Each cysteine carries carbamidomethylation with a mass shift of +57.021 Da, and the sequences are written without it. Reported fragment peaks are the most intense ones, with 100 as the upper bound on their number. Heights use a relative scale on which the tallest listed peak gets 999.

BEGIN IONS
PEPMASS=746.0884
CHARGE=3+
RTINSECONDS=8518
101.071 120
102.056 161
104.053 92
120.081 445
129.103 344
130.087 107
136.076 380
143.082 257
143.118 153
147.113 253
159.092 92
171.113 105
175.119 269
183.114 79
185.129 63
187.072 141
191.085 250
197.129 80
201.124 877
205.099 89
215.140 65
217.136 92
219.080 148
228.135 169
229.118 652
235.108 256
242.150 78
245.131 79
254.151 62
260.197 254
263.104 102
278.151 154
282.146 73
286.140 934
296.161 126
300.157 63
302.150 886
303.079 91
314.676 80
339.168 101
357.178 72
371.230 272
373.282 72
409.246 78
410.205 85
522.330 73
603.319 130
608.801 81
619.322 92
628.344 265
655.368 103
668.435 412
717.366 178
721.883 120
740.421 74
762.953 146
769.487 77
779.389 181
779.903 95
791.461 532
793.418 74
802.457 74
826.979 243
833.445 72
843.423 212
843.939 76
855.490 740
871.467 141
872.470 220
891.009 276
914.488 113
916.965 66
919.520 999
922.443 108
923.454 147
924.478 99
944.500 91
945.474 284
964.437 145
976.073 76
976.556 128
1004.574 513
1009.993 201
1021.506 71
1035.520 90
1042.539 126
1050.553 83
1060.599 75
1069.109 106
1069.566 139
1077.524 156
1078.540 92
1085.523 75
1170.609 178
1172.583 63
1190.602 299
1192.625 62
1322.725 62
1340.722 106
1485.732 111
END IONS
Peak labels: 147.113 y1, 260.197 y2, 373.282 y3, 668.435 y6, 769.487 y7, 762.953 y15(2+), 791.461 y16(2+), 826.979 y17(2+), 855.490 y18(2+), 891.009 y19(2+), 919.520 y20(2+), 1004.574 y22(2+), 229.118 b2, 286.140 b3, 833.445 b19(2+), 129.103 y1-18, 130.087 y1-17, 201.124 a2, 740.421 parent-17(3+), 143.118 internal-GL-28, 171.113 internal-GL, 187.072 internal-EG, 197.129 internal-LT-18, 205.099 internal-FG, 215.140 internal-LT, 217.136 internal-PF-28, 228.135 internal-GLG, 242.150 internal-LGA, 245.131 internal-PF, 278.151 internal-TPP-18, 282.146 internal-EGL-18, 296.161 internal-TPP, 300.157 internal-EGL, 302.150 internal-PFG, 357.178 internal-EGLG, 409.246 internal-LTPP, 522.330 internal-PPTIL, 102.056 immonium E, 120.081 immonium F
Rank 1: VEGLGAGAGGAGRPFGLTPPTILK
Certainty: near certain
Next best: n/a
PTMs: none; Share of listed intensity explained: 57%; Cleavages seen: 14 of 23; Protein: SH3 and multiple ankyrin repeat domains protein 3 (SHANK3, Q9BYB0); Precursor neutral mass: 2235.243 Da

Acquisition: Origin (species): Homo sapiens. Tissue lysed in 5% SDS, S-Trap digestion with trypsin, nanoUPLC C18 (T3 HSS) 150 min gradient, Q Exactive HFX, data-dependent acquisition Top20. Enzyme used for proteolysis: trypsin. Fragmentation technique: HCD.